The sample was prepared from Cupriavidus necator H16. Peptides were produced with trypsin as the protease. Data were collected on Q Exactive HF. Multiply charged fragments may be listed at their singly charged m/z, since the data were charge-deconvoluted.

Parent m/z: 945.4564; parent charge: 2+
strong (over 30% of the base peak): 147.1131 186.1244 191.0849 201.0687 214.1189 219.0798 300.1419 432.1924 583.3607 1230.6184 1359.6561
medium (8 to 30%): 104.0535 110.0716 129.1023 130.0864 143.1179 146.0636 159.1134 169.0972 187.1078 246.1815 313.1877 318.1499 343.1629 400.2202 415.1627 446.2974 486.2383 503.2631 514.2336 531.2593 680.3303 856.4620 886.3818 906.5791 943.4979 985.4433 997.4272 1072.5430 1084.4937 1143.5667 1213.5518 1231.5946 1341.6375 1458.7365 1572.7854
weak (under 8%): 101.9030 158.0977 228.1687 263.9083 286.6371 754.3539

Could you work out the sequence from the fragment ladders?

The uncharged mass of the precursor at m/z 945.4564 (2+) is 1888.898 Da.

Reading from the C-terminal end, the y series starts at water plus a proton (19.018):
y1 147.1131: +128.0953 = K
y2 246.1815: +99.0684 = V
y4 446.2974: +200.1159 = possibly L/I + S, or T + V (order not shown)
y5 583.3607: +137.0633 = H
y7 856.4620: +273.1013 = possibly C(+57.02) + L/I, or S + W (order not shown)
y8 943.4979: +87.0359 = S
y9 1072.5430: +129.0451 = E
y10 1143.5667: +71.0237 = A
y11 1230.6184: +87.0517 = S
y12 1359.6561: +129.0377 = E
y13 1458.7365: +99.0804 = V
y14 1572.7854: +114.0489 = N
Remainder from the last y ion to MH+: 317.12 = possibly M + W (order not shown)

For the b series, read from the N-terminus and start from a proton (1.007):
b2 219.0798: +218.0725 = possibly A + M(+15.99), or M + S (order not shown)
b3 318.1499: +99.0701 = V
b4 432.1924: +114.0425 = N
b5 531.2593: +99.0669 = V

These steps get as far as (218.0725 Da)VNVESAES(273.1013 Da)H(200.1159 Da)VK, leaving the gaps open.

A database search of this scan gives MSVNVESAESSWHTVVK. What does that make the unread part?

MS weighs 218.073, for the gap of 218.0725.
SW weighs 273.111, for the gap of 273.1013.
TV weighs 200.116, for the gap of 200.1159.
Whole peptide: calculated 1888.899 Da, measured 1888.898.

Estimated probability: 99%
Identified fragments:
147.1131: y1
246.1815: y2
446.2974: y4
583.3607: y5
856.4620: y7
943.4979: y8
1072.5430: y9
1143.5667: y10
1230.6184: y11
1359.6561: y12
680.3303: y12++
1458.7365: y13
1572.7854: y14
219.0798: b2
318.1499: b3
432.1924: b4
531.2593: b5
129.1023: y1-H2O
130.0864: y1-NH3
228.1687: y2-H2O
1341.6375: y12-H2O
201.0687: b2-H2O
300.1419: b3-H2O
415.1627: b4-NH3
514.2336: b5-NH3
191.0849: a2
503.2631: a5
159.1134: internal-SV-CO
169.0972: internal-SV-H2O
186.1244: internal-VN-CO
187.1078: internal-SV
214.1189: internal-VN
313.1877: internal-VNV
343.1629: internal-NVE
400.2202: internal-SVNV
104.0535: immonium M
110.0716: immonium H